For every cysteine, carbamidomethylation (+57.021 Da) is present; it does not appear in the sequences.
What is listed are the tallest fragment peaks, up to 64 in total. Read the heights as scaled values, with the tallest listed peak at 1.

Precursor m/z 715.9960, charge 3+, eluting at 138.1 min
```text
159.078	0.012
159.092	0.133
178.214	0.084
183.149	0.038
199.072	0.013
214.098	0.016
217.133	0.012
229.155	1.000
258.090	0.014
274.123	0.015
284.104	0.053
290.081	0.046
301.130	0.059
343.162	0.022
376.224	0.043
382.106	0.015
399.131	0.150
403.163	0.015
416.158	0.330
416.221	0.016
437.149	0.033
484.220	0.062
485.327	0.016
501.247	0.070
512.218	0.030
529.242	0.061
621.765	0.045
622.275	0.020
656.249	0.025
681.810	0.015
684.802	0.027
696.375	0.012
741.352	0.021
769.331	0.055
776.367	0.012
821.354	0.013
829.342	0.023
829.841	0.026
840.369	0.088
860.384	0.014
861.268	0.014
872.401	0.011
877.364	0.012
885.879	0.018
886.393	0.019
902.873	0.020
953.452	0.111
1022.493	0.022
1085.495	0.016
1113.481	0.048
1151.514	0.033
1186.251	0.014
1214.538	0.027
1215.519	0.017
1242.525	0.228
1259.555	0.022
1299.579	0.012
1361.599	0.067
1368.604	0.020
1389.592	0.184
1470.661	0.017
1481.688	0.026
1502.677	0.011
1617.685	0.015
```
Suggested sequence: WNDIPCSSSHLALCEFPI [0.90]
PTMs: only the fixed ones | Formula: C95H140N24O29S2 | Intensity explained: 60% | Bonds covered: 8 of 17 | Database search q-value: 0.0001 | Observed mass: 2144.966 Da | Residues whose order the peaks leave open: W1-N2, P5-A12, P17-I18
Annotation: 229.155 [y2]; 376.224 [y3]; 301.130 [b2]; 416.158 [b3]; 529.242 [b4]; 1368.604 [b12]; 684.802 [b12²⁺]; 1481.688 [b13]; 741.352 [b13²⁺]; 821.354 [b14²⁺]; 885.879 [b15²⁺]; 1502.677 [y13-H2O]; 284.104 [b2-NH3]; 399.131 [b3-NH3]; 512.218 [b4-NH3]; 877.364 [b15-NH3²⁺]; 501.247 [a4]; 258.090 [int PC]; 274.123 [int LC]; 290.081 [int CE]; 343.162 [int NDI]; 403.163 [int LCE]; 437.149 [int CEF]; 656.249 [int PCSSSH]; 159.092 [imm. W]

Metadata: Source organism: Macaca mulatta. Conditions of this sample: material: depleted plasma; health: cortical injury of primary motor cortex; time: 14 days after injury (before second infusion). The digestion used trypsin. MS/MS on Orbitrap Fusion Lumos, fragmentation by HCD.